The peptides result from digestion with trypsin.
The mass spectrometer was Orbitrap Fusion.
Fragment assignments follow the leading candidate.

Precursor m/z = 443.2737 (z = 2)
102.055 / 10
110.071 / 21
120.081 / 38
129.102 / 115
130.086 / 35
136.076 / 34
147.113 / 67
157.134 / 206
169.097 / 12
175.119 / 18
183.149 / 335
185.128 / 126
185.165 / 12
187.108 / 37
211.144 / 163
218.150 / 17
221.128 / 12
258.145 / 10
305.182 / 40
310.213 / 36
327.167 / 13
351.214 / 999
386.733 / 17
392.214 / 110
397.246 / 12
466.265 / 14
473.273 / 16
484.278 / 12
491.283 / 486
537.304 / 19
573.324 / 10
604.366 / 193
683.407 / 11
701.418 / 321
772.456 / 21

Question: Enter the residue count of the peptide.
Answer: A total of 9 residues.

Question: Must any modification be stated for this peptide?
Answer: No, none.

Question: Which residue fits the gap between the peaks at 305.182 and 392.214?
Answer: A residue mass of 87.032, that of serine (S), matches the observed gap of 87.032.

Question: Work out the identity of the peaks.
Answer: 129.102 (y1-18), 130.086 (y1-17), 147.113 (y1), 157.134 (a2), 169.097 (internal AP), 183.149 (internal PI-28), 185.128 (b2), 187.108 (internal VS), 211.144 (internal PI), 218.150 (y2), 305.182 (y3), 310.213 (internal PIV), 351.214 (y7^2), 386.733 (y8^2), 392.214 (y4), 397.246 (internal PIVS), 473.273 (y5-18), 484.278 (internal PIVSS), 491.283 (y5), 604.366 (y6), 683.407 (y7-18), 701.418 (y7), 772.456 (y8)

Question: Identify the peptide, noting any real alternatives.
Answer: {"LAPIVSSAK": 0.99}

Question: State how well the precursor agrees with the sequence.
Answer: Computed m/z 443.2738, giving -0.3 ppm error.